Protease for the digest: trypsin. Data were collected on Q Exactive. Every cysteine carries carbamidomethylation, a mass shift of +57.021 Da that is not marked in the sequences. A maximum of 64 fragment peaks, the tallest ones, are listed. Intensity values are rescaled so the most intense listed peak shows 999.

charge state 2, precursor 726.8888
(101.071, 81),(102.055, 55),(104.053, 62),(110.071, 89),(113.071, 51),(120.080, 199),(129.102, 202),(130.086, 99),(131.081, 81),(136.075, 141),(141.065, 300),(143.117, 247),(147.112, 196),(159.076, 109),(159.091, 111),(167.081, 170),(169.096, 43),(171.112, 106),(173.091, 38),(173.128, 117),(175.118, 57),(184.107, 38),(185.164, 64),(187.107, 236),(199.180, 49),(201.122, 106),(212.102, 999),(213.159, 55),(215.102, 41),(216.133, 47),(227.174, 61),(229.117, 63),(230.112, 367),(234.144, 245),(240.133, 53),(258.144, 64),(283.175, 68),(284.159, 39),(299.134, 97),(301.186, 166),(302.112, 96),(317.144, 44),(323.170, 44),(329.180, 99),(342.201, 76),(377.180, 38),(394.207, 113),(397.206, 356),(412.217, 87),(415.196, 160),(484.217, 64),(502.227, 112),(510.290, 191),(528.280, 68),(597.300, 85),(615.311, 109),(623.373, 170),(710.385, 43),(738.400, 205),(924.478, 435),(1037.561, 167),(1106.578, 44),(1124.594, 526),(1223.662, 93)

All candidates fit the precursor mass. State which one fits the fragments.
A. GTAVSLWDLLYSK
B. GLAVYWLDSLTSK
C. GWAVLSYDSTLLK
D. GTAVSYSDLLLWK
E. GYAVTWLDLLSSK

Pick A, GTAVSLWDLLYSK. Matched fragment ions of the b and y series: 13 for A, 3 for B, 1 for C, 7 for D and 2 for E.

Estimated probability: 99%
Labelled peaks: 129.102 (y1-H2O); 130.086 (y1-NH3); 131.081 (a2); 136.075 (imm. Y); 141.065 (b2-H2O); 143.117 (int AV-CO); 147.112 (y1); 159.076 (b2); 159.091 (imm. W); 169.096 (int VS-H2O); 171.112 (int AV); 173.091 (int TA); 173.128 (int SL-CO); 187.107 (int VS); 199.180 (int LL-CO); 201.122 (int SL); 212.102 (b3-H2O); 216.133 (y2-H2O); 227.174 (int LL); 229.117 (int DL); 230.112 (b3); 234.144 (y2); 240.133 (int AVS-H2O); 258.144 (int AVS); 301.186 (a4); 302.112 (int WD); 329.180 (b4); 342.201 (int DLL); 397.206 (y3); 415.196 (int LWD); 502.227 (int SLWD); 510.290 (y4); 528.280 (int LWDL); 623.373 (y5); 738.400 (y6); 924.478 (y7); 1037.561 (y8); 1106.578 (y9-H2O); 1124.594 (y9); 1223.662 (y10)